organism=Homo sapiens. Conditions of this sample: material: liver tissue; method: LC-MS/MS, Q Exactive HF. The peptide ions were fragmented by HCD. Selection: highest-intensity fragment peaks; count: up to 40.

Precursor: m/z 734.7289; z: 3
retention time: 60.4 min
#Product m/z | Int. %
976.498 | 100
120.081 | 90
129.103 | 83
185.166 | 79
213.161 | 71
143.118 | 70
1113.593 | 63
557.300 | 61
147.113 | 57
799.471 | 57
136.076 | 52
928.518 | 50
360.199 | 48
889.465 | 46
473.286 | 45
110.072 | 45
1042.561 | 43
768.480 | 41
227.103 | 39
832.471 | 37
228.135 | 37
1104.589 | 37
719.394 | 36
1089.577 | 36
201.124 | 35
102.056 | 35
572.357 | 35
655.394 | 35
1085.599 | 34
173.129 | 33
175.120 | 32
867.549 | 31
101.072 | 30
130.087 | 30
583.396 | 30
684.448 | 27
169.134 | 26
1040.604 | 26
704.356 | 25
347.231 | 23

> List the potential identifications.
RLISLTDENALSGNEELTVK
Estimated probability: 0.99
Close rivals: n/a

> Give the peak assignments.
147.113	y1
347.231	y3
889.465	y8
976.498	y9
1089.577	y10
583.396	b5
684.448	b6
799.471	b7
928.518	b8
1042.561	b9
1113.593	b10
557.300	b10^2
129.103	y1-18
130.087	y1-17
1085.599	a10
102.056	immonium E

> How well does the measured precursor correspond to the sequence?
Taking 734.7253 as the calculated m/z, the error equals +5.0 ppm.

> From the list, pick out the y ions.
y1, y3, y8, y9 and y10.